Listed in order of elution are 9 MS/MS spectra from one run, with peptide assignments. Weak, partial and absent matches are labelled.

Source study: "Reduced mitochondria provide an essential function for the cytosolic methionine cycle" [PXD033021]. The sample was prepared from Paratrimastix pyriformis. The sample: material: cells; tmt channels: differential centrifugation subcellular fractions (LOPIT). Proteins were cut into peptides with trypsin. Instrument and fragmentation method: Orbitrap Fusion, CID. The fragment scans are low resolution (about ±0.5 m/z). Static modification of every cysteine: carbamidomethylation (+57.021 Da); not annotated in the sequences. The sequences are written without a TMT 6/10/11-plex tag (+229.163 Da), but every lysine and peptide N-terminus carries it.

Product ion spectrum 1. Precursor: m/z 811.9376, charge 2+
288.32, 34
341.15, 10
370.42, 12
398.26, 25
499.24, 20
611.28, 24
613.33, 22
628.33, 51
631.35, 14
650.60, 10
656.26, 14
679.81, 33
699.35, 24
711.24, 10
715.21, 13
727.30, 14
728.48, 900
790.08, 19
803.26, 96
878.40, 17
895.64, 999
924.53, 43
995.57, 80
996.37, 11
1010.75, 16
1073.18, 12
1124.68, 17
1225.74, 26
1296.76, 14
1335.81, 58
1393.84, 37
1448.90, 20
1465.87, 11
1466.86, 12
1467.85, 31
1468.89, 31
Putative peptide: PATNDPVAPNEIR
Chance of being right: 99%
Formula: C67[13C]4H116N19[15N]O23 | Theoretical neutral mass: 1621.8627 Da | Protein match: Ribonucleases P/MRP protein subunit RPP25 (PAPYR_6540, A0ABQ8UJH5) | Protein's organism: Paratrimastix pyriformis
Peak labels: 895.64: y8; 728.48: b5; 803.26: prec-H2O^2; 995.57: b8; 1335.81: b11; 628.33: y5; 924.53: b7; 288.32: y2; 1225.74: y11; 398.26: b2; 699.35: y6; 611.28: y5-NH3; 1448.90: b12

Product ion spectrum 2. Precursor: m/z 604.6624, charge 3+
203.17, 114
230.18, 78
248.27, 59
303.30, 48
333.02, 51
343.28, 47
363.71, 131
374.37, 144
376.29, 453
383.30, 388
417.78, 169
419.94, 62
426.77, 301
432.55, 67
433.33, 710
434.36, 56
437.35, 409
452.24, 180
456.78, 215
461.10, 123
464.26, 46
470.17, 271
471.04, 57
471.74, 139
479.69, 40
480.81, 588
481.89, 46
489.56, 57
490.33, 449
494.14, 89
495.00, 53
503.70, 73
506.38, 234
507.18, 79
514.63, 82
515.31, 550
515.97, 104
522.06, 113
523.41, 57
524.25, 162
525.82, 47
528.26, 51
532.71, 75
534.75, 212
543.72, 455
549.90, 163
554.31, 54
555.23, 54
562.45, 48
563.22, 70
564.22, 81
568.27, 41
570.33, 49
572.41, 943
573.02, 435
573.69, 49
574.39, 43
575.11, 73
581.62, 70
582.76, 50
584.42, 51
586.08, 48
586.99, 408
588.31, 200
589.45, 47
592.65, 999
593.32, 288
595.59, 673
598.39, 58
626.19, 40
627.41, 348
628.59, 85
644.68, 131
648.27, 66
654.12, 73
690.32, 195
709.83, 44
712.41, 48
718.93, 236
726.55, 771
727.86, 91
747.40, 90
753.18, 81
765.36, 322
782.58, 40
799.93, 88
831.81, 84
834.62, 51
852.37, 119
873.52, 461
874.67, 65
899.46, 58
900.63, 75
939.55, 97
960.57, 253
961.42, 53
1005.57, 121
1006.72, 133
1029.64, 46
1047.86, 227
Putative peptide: LQGVVFSSCN[+0.9840]GGK
Chance of being right: 99%
Formula: C73[13C]8H132N18[15N]2O24S | Theoretical neutral mass: 1810.9653 Da | Protein match: Cullin N-terminal domain-containing protein (PAPYR_2819, A0ABQ8USA0) | Protein's organism: Paratrimastix pyriformis
Peak labels: 726.55: b5; 433.33: y2; 595.59: b9-H2O^2; 480.81: b7^2; 515.31: b8-H2O^2; 873.52: b6; 543.72: y8^2; 376.29: y1; 490.33: y3; 437.35: b6^2; 383.30: y5^2; 627.41: b4; 765.36: y5; 426.77: y6^2; 593.32: y9^2; 470.17: y7^2; 960.57: b7; 718.93: b12^2; 534.75: y8-H2O^2; 588.31: y4-NH3; 690.32: b11^2; 417.78: y6-H2O^2; 524.25: b8^2; 852.37: y6; 939.55: y7; 747.40: y5-H2O; 628.59: b4 isotope; 874.67: b6 isotope; 434.36: y2 isotope; 961.42: b7 isotope; 528.26: b3; 589.45: y4-NH3 isotope; 343.28: b1; 1029.64: b8-H2O

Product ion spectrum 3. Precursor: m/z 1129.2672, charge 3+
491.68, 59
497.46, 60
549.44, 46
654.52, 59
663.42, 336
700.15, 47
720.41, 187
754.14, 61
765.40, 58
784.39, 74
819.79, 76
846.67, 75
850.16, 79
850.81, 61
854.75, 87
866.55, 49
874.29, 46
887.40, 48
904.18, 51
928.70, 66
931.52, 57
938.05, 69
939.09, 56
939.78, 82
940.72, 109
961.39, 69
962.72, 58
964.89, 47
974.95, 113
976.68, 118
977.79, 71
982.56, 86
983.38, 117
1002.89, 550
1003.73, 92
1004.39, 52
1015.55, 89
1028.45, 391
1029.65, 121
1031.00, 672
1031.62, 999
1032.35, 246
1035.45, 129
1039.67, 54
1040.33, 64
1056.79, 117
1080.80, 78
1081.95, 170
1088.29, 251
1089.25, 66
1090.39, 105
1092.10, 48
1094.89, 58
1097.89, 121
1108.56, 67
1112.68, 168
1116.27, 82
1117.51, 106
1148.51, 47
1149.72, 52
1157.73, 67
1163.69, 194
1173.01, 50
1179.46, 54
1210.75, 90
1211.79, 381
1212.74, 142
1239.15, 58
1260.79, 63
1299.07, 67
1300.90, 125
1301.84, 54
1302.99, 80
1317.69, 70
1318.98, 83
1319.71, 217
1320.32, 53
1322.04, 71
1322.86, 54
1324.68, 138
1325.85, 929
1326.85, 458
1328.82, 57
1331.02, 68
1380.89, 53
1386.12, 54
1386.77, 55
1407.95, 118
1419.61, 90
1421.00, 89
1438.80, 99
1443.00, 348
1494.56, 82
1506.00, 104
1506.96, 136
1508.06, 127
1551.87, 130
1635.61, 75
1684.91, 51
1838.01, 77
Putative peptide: FPPQVQGQ[+0.9840]VPVVQGQQLPAEPQQQFAGPR
Chance of being right: 45%
Alternative assignments: FPPQ[+0.9840]VQGQVPVVQGQQLPAEPQQQFAGPR (prob. 25%); FPPQVQ[+0.9840]GQVPVVQGQQLPAEPQQQFAGPR (prob. 15%)
The site of the modification is ambiguous.
Protein match: Single-stranded TG1-3 DNA-binding protein (PAPYR_3937, A0ABQ8UKZ5) | Protein's organism: Paratrimastix pyriformis
Peak labels (best match): 1325.85: y12; 1031.00: b17^2; 1326.85: y12 isotope; 1028.45: y9; 1211.79: b9; 663.42: y12^2; 1088.29: y20^2; 1112.68: b8; 1212.74: b9 isotope; 1506.96: b12; 1508.06: b12 isotope; 1029.65: y9 isotope; 1407.95: b11; 974.95: b16^2; 940.72: y17^2; 1438.80: y13; 1210.75: y11-H2O; 846.67: b14^2; 1157.73: y10; 1039.67: y19^2

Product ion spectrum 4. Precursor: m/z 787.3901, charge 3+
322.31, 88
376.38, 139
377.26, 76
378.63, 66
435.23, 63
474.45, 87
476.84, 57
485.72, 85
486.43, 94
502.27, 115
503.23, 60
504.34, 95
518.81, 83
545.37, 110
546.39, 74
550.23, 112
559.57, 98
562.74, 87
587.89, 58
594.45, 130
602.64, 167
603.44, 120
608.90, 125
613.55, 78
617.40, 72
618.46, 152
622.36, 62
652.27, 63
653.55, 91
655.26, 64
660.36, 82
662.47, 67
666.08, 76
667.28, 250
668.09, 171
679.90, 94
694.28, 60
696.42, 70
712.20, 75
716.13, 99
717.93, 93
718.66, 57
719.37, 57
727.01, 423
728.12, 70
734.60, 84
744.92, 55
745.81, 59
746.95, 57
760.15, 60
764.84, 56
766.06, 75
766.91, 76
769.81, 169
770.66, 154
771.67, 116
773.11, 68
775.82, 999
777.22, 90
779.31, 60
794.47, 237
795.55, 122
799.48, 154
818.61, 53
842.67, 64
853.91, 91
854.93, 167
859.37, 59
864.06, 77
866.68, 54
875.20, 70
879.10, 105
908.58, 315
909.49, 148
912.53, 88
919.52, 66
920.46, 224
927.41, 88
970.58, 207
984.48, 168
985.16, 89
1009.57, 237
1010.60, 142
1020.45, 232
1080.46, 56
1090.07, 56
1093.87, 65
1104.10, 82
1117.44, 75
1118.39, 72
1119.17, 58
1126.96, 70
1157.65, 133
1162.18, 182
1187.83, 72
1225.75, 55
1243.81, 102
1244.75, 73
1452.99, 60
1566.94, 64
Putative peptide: Q[+0.9840]GSPAQGGGFSFTNPFDIFR
Chance of being right: 65%
Alternative assignments: QGSPAQ[+0.9840]GGGFSFTNPFDIFR (prob. 30%)
The site of the modification is ambiguous.
Protein match: DnaJ shv (PAPYR_5254, A0ABQ8UJH6) | Protein's organism: Paratrimastix pyriformis
Peak labels (best match): 727.01: b13^2; 908.58: y7; 1009.57: y8; 794.47: y6; 920.46: y17-H2O^2; 970.58: b9; 799.48: b6; 909.49: y7 isotope; 1010.60: y8 isotope; 795.55: y6 isotope; 550.23: y4 or b10-H2O^2; 1243.81: y10; 559.57: b10^2; 717.93: b13-H2O^2; 322.31: y2; 1244.75: y10 isotope; 1566.94: b14; 435.23: y3; 622.36: y10^2

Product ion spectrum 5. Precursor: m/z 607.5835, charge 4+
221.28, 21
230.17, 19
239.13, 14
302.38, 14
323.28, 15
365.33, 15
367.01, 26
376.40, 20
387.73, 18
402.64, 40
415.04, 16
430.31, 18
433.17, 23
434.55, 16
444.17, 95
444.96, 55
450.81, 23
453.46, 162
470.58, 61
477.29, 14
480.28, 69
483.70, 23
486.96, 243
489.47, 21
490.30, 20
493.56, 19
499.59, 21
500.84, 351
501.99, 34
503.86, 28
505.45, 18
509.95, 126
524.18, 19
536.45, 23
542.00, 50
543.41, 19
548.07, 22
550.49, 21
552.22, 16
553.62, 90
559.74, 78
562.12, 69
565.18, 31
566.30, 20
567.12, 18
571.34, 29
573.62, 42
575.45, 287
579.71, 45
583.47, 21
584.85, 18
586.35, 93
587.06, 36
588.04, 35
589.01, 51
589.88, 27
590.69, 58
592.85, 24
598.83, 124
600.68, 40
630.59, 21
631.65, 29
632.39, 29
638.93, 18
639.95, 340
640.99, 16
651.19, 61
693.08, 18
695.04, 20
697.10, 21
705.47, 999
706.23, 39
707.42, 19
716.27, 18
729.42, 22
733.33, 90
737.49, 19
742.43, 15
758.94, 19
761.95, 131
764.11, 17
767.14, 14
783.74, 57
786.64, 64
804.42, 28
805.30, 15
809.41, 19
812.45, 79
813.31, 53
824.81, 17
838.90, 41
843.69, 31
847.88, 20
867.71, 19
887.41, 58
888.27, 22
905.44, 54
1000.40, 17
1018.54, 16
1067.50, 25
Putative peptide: VEGAFATIMEW[+3.9949]ANEIKR
Chance of being right: 85%
Formula: C103[13C]8H177N25[15N]2O31S | Theoretical neutral mass: 2426.3034 Da | Protein match: Pyruvate, phosphate dikinase (PPDK, A0SNX6) | Protein's organism: Paratrimastix pyriformis
Peak labels: 705.47: y9^2; 500.84: b8-H2O^2; 639.95: y8^2 or b10^2; 575.45: b9^2 or y7^2; 453.46: b7^2; 761.95: y10^2; 509.95: b8^2; 586.35: b4; 733.33: b5; 812.45: y11^2; 887.41: b7-H2O; 905.44: b7; 804.42: b6; 888.27: b7-H2O isotope; 805.30: b6 isotope

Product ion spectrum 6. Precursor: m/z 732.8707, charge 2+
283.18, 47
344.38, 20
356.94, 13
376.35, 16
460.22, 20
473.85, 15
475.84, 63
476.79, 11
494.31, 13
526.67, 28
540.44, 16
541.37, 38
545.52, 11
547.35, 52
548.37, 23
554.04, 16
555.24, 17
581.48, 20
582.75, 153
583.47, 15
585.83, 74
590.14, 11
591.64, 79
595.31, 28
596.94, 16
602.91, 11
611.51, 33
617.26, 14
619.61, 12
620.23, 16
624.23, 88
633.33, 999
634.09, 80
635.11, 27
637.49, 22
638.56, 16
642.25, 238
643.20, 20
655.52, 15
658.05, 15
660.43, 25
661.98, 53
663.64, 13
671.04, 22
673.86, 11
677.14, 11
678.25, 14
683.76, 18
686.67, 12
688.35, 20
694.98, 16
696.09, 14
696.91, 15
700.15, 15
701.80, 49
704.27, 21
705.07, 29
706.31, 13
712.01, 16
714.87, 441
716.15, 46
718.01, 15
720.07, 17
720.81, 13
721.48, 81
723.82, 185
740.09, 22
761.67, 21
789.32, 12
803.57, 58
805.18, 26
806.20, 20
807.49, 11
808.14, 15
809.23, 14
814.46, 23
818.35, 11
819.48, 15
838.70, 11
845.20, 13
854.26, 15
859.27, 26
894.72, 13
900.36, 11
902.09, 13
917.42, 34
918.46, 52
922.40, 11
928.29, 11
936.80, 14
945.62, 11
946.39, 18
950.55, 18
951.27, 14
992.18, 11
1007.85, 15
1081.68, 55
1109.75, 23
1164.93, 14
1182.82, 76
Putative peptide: VFDIVM[+15.9949]MTTY
Chance of being right: 60%
Alternative assignments: VFDIVMM[+15.9949]TTY (prob. 10%)
The site of the modification is ambiguous.
Peak labels (best match): 723.82: prec-H2O^2; 1182.82: b8; 803.57: b5; 1081.68: b7; 283.18: y2

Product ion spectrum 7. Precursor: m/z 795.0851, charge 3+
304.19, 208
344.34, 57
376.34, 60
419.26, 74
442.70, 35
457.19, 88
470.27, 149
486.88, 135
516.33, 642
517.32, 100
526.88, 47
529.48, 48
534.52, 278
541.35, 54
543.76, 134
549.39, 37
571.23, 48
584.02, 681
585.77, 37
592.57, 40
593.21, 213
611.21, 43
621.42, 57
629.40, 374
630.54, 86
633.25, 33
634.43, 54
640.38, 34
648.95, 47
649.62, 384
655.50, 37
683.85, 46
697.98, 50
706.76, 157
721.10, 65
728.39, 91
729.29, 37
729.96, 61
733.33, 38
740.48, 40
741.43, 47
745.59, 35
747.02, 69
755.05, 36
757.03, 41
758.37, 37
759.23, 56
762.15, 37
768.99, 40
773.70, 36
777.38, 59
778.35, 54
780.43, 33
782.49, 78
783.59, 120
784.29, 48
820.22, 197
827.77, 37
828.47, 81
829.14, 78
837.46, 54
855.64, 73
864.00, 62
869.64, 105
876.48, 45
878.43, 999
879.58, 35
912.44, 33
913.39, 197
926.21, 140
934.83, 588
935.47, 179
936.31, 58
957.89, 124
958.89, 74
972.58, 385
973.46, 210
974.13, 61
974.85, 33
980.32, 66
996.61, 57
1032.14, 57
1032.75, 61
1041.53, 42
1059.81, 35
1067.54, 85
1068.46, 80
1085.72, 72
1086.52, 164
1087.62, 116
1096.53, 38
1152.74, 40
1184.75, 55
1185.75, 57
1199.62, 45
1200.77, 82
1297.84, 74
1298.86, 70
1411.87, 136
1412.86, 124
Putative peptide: YEVSEFTVLNPFVLPN[+0.9840]ER
Chance of being right: 98%
Formula: C108[13C]4H168N23[15N]O33 | Theoretical neutral mass: 2382.2310 Da | Protein match: Narbonolide/10-deoxymethynolide synthase PikA1 (PAPYR_8948, A0ABQ8U9J5) | Protein's organism: Paratrimastix pyriformis
Peak labels: 878.43: b13^2; 516.33: y4; 934.83: b14^2; 972.58: y8; 649.62: b9^2; 629.40: y5; 973.46: y8 isotope; 304.19: y2; 1086.52: y9; 706.76: b10^2; 1411.87: b10; 486.88: y8^2; 543.76: y9^2; 1412.86: b10 isotope; 1087.62: y9 isotope; 517.32: y4 isotope; 728.39: y6; 630.54: y5 isotope; 1067.54: b7-H2O; 828.47: b12^2; 419.26: y3; 1297.84: b9; 1085.72: b7; 621.42: b3; 1184.75: b8; 837.46: b5; 1199.62: y10; 729.29: y6 isotope; 755.05: b11^2

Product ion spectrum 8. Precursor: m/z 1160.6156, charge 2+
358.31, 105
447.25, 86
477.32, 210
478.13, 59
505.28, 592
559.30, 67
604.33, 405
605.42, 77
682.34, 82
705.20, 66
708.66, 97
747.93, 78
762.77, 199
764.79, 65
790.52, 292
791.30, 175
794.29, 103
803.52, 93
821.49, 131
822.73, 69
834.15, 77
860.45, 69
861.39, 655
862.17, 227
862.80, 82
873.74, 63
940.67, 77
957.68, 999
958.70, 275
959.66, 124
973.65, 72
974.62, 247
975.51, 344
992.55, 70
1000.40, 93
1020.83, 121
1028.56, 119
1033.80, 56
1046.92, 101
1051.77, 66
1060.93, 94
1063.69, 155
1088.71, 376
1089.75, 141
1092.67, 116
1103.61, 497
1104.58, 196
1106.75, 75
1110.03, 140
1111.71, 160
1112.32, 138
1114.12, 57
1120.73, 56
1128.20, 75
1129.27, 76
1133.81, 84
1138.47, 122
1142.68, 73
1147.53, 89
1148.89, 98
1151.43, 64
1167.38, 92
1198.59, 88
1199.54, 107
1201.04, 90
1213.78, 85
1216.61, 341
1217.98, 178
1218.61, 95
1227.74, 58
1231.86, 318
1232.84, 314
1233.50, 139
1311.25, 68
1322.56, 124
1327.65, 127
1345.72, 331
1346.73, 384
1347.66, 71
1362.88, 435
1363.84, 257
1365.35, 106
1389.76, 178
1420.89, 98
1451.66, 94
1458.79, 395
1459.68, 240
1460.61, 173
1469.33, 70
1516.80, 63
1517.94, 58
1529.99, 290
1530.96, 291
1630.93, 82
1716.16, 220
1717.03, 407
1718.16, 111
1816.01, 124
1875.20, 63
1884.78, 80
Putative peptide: AGFVWAIEQMPGLMIGVDR selected as M+1
Chance of being right: 99%
Formula: C103[13C]4H168N25[15N]O27S2 | Theoretical neutral mass: 2318.2118 Da | Protein match: Phospholipase B-like (PAPYR_2975, A0ABQ8UNI6) | Protein's organism: Paratrimastix pyriformis
Peak labels: 957.68: y9; 861.39: b6; 505.28: b3; 1103.61: b8; 1362.88: b10; 604.33: b4; 1458.79: y13; 1088.71: y10; 1216.61: y11; 1345.72: y12; 1231.86: b9; 790.52: b5; 1530.96: y14 isotope; 1529.99: y14; 958.70: y9 isotope; 1363.84: b10 isotope; 974.62: b7; 1716.16: y15; 477.32: a3; 1104.58: b8 isotope; 1089.75: y10 isotope; 1327.65: y12-H2O; 358.31: b2; 803.52: y7; 1198.59: y11-H2O; 1213.78: b9-H2O; 605.42: b4 isotope; 940.67: y9-NH3; 860.45: y8; 559.30: y5; 1516.80: b12; 1517.94: b12 isotope

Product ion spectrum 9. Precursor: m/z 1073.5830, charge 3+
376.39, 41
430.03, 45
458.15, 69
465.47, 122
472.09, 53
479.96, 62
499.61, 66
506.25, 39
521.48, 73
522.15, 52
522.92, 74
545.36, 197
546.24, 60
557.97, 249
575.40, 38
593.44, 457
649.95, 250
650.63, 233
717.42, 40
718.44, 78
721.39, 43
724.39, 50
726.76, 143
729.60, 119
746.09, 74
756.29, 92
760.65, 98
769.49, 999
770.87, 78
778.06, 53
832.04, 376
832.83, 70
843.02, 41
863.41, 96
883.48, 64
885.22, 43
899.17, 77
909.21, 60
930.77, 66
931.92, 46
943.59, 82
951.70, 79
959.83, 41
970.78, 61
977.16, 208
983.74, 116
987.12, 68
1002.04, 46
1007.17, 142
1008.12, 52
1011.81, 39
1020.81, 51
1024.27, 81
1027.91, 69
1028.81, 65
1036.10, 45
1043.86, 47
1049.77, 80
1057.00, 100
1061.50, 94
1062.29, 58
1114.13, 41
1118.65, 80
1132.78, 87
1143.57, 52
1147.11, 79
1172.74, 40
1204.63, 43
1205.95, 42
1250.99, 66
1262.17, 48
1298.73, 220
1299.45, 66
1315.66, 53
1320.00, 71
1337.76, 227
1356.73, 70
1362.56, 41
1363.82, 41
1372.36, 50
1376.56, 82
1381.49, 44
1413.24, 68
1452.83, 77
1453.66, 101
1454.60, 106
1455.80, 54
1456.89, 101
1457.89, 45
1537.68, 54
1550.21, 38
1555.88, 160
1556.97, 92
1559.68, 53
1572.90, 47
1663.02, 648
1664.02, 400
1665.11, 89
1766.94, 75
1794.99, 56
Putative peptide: ASPMENALAAIGTVPLPGWVNGLAISPDAR selected as M+1
Chance of being right: 85%
Formula: C141[13C]4H234N37[15N]O42S | Theoretical neutral mass: 3216.7168 Da | Protein match: U3 small nucleolar RNA-interacting protein 2 (PAPYR_4354, A0ABQ8UQ03) | Protein's organism: Paratrimastix pyriformis
Peak labels: 1663.02: y16; 593.44: b10^2; 1664.02: y16 isotope; 832.04: y16^2; 649.95: y12^2 or b11^2; 557.97: b9^2; 1337.76: b12-H2O or y13-H2O; 1298.73: y12 or b11; 545.36: y5; 1555.88: b14; 729.60: y7; 1456.89: b13; 1556.97: b14 isotope; 1452.83: y14; 546.24: y5 isotope; 1457.89: b13 isotope; 717.42: a5